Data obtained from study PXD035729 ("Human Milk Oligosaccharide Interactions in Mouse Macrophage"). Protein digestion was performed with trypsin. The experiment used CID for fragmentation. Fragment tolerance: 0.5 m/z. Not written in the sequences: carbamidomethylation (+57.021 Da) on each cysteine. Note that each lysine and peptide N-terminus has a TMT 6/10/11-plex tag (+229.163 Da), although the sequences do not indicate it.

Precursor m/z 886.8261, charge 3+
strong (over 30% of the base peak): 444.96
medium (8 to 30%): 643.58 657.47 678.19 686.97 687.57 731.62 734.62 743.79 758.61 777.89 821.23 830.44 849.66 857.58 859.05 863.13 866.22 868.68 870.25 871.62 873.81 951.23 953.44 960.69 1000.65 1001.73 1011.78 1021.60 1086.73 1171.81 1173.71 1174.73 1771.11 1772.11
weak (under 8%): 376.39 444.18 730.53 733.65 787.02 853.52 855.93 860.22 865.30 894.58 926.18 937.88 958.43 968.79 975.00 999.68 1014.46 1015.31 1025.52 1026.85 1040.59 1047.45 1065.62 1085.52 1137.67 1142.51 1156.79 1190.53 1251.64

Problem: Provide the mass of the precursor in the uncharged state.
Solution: First m/z − 1.00728, then × 3: 2657.456 Da.

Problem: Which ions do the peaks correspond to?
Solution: b4^2 444.96; b7^2 643.58; y7 657.47; b8^2 686.97; y15^2 687.57; b9^2 743.79; y8 758.61; b10^2 787.02; b11^2 830.44; b12^2 859.05; y9 871.62; b13^2 894.58; b14^2 951.23; y11 999.68; b17^2 1065.62; y12 1086.73; y13-17 1156.79; b6 or b19^2 1171.81; y13 1173.71; y13 iso1 1174.73; y18 1771.11; y18 iso1 1772.11

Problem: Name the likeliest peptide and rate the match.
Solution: GKEDPWNSISSGALTGAVLAAR
Confidence: 99%
Could also be: none found

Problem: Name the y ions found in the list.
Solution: y7, y8, y9, y11, y12, y13, y15 and y18.

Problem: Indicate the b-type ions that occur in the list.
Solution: b4, b7, b8, b9, b10, b11, b12, b13, b14 and b17.